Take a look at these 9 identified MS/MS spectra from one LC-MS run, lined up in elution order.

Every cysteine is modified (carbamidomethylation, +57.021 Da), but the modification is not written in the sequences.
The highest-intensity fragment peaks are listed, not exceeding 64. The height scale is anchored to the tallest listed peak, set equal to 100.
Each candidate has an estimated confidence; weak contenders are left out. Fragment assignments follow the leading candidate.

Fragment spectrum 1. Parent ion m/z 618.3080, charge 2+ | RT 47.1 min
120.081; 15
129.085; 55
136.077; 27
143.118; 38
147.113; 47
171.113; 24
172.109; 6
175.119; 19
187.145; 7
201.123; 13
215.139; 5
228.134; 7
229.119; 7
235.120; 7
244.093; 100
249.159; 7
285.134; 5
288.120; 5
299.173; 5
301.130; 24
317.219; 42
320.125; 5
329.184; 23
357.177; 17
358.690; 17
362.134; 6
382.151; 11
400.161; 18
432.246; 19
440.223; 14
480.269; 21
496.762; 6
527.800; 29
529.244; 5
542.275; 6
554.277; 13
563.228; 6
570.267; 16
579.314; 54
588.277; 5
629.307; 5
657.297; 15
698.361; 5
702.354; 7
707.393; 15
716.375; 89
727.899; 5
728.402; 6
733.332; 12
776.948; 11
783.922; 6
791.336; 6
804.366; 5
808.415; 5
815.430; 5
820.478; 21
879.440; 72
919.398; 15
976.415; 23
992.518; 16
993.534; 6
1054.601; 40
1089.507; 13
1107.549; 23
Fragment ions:
F immonium 120.081
Y immonium 136.077
int(GL-CO) 143.118
y1 147.113
int(GL) 171.113
int(DL-CO) 201.123
int(DL) 229.119
b3 244.093
int(HF) 285.134
int(YH) 301.130
y3 317.219
int(FDG) 320.125
a4 329.184
b4 357.177
y6++ 358.690
int(HFD) 400.161
y4 432.246
y7++ 440.223
y8++ 496.762
int(DLYH) 529.244
y9++ 554.277
int(YHFD) 563.228
y5 579.314
a6 629.307
b6 657.297
y6-H2O 698.361
y6 716.375
b7 804.366
y7 879.440
b8 919.398
b9 976.415
y8 992.518
b10 1089.507
y9 1107.549
Leading candidate: GADLYHFDGLK
P(correct): 99%
Calculated monoisotopic mass: 1234.5982 Da; Source protein: Hypothetical membrane protein (BruAb2_0639, Q577Y4); Taxon: Brucella abortus; Neutral mass: 1234.601 Da

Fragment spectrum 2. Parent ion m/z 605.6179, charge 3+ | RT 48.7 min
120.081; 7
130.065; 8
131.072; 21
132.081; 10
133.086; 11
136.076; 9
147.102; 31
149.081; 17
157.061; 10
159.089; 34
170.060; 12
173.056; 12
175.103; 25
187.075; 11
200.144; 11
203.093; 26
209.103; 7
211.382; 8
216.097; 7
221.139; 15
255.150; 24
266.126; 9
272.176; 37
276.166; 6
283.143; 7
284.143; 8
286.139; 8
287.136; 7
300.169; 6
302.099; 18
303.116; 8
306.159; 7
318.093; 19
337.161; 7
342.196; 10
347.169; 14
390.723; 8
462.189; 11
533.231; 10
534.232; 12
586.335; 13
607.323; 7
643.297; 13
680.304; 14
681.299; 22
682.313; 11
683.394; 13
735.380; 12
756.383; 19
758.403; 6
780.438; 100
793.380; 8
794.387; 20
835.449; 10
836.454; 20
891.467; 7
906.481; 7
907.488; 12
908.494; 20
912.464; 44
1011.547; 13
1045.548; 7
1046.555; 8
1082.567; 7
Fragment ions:
y3-H2O++ 209.103
y2 306.159
b3 318.093
y5 643.297
b14-NH3++ 682.313
y6 756.383
y8 912.464
y9 1011.547
y10 1082.567
Leading candidate: SDDAETNAVGVLHAEMR
P(correct): 90%
Calculated monoisotopic mass: 1813.8265 Da; Source protein: Methylenetetrahydrofolate--tRNA-(uracil-5-)-methyltransferase TrmFO (trmFO, Q57DL3); Taxon: Brucella abortus; Neutral mass: 1813.832 Da
Likely also present: WLEGVIAHQPPPAVSGR (3+), giving b2 300.169, y6 586.335, y8 780.438, b8 906.481, y9 908.494, y10 1045.548

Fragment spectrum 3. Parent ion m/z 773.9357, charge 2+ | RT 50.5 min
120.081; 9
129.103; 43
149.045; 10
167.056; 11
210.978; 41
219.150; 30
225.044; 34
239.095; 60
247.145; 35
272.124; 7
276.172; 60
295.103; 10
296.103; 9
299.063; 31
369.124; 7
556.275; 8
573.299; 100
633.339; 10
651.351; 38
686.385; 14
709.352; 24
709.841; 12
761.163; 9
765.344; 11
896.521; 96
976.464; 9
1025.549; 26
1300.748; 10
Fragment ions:
F immonium 120.081
y1-H2O 129.103
a2 219.150
b2 247.145
int(FK) 276.172
y6-NH3 556.275
y6 573.299
b5-H2O 633.339
b5 651.351
y7 686.385
y9 896.521
Leading candidate: FVFKEPIIPSGANK
P(correct): 90%
Calculated monoisotopic mass: 1545.8555 Da; Source protein: NADH-quinone oxidoreductase subunit H (nuoH, Q57DU4); Taxon: Brucella abortus; Neutral mass: 1545.857 Da

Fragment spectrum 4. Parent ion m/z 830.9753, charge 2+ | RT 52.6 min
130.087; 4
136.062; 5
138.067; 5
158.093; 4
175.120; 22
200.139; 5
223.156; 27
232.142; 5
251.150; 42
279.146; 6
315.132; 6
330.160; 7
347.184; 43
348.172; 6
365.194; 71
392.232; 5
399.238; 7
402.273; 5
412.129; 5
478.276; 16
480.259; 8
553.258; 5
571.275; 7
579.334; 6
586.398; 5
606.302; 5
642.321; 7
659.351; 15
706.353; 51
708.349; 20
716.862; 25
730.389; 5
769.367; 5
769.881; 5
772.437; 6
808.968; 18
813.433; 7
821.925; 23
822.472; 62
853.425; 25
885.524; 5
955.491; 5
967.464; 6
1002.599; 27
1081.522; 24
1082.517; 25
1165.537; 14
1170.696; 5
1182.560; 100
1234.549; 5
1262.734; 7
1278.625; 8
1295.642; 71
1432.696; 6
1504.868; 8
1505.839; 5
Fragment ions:
y1-NH3 158.093
y1 175.120
b3 399.238
y6-NH3 642.321
y6 659.351
y7 772.437
prec-NH3++ 822.472
y8 885.524
b8 1002.599
b10 1170.696
y11 1262.734
Leading candidate: RLETLYLLPASQTR
P(correct): 90%
Calculated monoisotopic mass: 1659.9308 Da; Source protein: Septum site-determining protein MinD (minD, Q577D4); Taxon: Brucella abortus; Neutral mass: 1659.936 Da
Likely also present: NLHLTNNFPEFTGR (2+), giving y2 232.142, b3 365.194, y4 480.259, y6 706.353, y7 853.425, y8 967.464, y10 1182.560, y11 1295.642

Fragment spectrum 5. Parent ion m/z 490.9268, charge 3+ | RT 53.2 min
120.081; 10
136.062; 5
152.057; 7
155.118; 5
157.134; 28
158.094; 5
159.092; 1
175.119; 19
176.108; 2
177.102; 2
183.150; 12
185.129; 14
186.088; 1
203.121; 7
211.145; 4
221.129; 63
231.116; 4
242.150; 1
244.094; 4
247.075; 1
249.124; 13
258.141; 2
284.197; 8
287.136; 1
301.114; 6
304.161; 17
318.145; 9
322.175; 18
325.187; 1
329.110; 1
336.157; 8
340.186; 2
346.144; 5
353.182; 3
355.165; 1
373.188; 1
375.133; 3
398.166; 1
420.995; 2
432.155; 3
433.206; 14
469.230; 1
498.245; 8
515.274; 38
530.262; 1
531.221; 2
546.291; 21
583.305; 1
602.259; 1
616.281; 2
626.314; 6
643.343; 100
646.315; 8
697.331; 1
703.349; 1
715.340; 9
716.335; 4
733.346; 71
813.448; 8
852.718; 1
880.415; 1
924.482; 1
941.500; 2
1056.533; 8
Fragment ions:
a2 157.134
y1-NH3 158.094
y1 175.119
int(LP-CO) 183.150
b2 185.129
int(QG) 186.088
int(VM-CO) 203.121
int(LP) 211.145
int(VM) 231.116
int(DQ) 244.094
int(MD) 247.075
b3 284.197
y2-NH3 287.136
int(DQG) 301.114
y2 304.161
y5++ 322.175
int(PLE) 340.186
int(VMD) 346.144
int(MDQ) 375.133
int(MDQG) 432.155
y3 433.206
int(PLEE) 469.230
b5 530.262
y4 546.291
y5-NH3 626.314
y5 643.343
b7-H2O 697.331
b7 715.340
y7 813.448
y8-NH3 924.482
y8 941.500
y9 1056.533
Leading candidate: AIVMDQGLPLEER
P(correct): 99%
Calculated monoisotopic mass: 1469.7548 Da; Source protein: Small ribosomal subunit protein uS14 (rpsN, Q57CS1); Taxon: Brucella abortus; Neutral mass: 1469.759 Da
Likely also present: TFSMPGWR (2+), giving b2 249.124, b3 336.157, y4 515.274, y5 646.315, y6 733.346, y7 880.415

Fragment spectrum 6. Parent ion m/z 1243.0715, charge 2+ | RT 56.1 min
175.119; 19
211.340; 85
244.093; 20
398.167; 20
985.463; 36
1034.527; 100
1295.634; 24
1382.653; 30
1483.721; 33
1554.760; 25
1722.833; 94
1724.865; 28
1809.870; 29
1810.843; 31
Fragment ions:
y1 175.119
b2 244.093
b4-H2O 398.167
y9 1034.527
y12 1295.634
y13 1382.653
y14 1483.721
y15 1554.760
y17 1722.833
y18 1809.870
Leading candidate: DQTAMESPAATSGGFPLATENAYR
P(correct): 90%
Calculated monoisotopic mass: 2484.1227 Da; Source protein: Purine nucleoside permease (BruAb1_1536, Q57BX0); Taxon: Brucella abortus; Neutral mass: 2484.128 Da

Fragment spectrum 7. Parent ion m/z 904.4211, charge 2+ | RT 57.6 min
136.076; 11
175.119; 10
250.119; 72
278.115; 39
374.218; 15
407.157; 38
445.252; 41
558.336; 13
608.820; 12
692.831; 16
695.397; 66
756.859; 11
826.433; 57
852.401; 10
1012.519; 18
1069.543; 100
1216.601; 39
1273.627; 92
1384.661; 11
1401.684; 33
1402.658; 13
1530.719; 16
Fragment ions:
Y immonium 136.076
y1 175.119
a2 250.119
b2 278.115
y3 374.218
b3 407.157
y4 445.252
y5 558.336
y12-NH3++ 692.831
y6 695.397
y13-H2O++ 756.859
y7 826.433
y8 1012.519
y9 1069.543
y10 1216.601
y11 1273.627
y12-NH3 1384.661
y12 1401.684
y13 1530.719
Leading candidate: NYEQGFGWMHLAAQR
P(correct): 99%
Calculated monoisotopic mass: 1806.8260 Da; Source protein: Sel1 repeat family protein (BruAb1_1693, Q57BH2); Taxon: Brucella abortus; Neutral mass: 1806.828 Da

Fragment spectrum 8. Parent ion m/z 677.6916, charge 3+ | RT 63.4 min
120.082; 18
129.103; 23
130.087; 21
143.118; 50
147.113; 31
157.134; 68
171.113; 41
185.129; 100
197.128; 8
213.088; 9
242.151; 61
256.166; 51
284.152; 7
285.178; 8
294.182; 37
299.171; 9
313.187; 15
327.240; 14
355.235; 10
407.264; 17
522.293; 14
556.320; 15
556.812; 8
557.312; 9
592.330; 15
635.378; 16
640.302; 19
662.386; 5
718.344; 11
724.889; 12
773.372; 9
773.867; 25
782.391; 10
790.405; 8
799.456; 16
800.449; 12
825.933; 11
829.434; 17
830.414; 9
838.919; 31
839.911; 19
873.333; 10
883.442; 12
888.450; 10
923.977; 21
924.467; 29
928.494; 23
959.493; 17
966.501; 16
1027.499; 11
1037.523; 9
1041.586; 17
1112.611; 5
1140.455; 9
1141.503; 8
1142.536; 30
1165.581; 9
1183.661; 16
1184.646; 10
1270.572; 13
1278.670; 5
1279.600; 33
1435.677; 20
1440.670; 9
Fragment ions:
F immonium 120.082
y1-H2O 129.103
y1-NH3 130.087
y1 147.113
a2 157.134
b2 185.129
b3 256.166
y2 294.182
int(LQG) 299.171
a4 327.240
b4 355.235
y3 407.264
y4 522.293
y5 635.378
y10++ 640.302
y12++ 718.344
y13-H2O++ 773.372
y13-NH3++ 773.867
y14-NH3++ 830.414
y14++ 838.919
y15++ 888.450
y16++ 923.977
y17++ 959.493
y8 1027.499
y9 1142.536
y10 1279.600
y12 1435.677
Leading candidate: IAAVLQGVHDNYDIDLFK
P(correct): 99%
Calculated monoisotopic mass: 2030.0473 Da; Source protein: Alanine--tRNA ligase (alaS, Q57CU0); Taxon: Brucella abortus; Neutral mass: 2030.053 Da
Likely also present: AVAAIEHMIASLK (2+), giving b2 171.113, b3 242.151, b4 313.187, y7 799.456, y8 928.494, y10 1112.611

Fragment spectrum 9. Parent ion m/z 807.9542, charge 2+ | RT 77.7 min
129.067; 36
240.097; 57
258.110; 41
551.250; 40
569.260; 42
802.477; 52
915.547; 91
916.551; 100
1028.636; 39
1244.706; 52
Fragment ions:
b2-H2O 240.097
b2 258.110
b5-H2O 569.260
y8 802.477
y9 915.547
y9 iso1 916.551
y10 1028.636
y12 1244.706
Leading candidate: EQIDTIISVLGDAIK
P(correct): 90%
Calculated monoisotopic mass: 1613.8876 Da; Source protein: Omega-amino acid--pyruvate aminotransferase (BruAb2_0307, Q579E4); Taxon: Brucella abortus; Neutral mass: 1613.894 Da

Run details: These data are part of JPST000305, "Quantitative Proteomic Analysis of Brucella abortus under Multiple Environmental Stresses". Sample from Brucella abortus. Sample conditions: strain: 104-M; material: cells. Proteins were digested with trypsin. Data were collected on Q Exactive.